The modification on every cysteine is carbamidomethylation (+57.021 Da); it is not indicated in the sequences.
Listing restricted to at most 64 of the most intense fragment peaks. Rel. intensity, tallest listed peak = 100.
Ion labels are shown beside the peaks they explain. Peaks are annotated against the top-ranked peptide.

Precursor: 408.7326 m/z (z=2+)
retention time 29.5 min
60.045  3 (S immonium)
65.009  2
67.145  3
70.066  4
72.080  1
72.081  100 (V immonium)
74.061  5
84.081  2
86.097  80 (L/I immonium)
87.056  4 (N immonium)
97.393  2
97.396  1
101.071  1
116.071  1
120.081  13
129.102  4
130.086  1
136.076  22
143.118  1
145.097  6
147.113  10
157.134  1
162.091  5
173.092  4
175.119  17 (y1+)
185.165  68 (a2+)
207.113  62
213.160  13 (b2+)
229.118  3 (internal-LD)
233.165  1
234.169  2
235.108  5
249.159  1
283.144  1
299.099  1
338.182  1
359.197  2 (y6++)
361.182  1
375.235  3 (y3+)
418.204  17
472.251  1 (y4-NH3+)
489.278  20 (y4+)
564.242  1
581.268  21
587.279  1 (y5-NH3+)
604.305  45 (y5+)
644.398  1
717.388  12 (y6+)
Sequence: VLDNSLR, 0.70; VLDNSIR, 0.25
These differ only by I and L, which have the same mass.

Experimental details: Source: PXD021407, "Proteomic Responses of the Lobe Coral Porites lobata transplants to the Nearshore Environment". The analysed material came from Porites lobata. Conditions of this sample: material: coral fragment; extract: host S9 post-mitochondrial protein fraction, tryptic digest. Digestion of the proteins employed trypsin. Instrument = Q Exactive; fragmentation = HCD.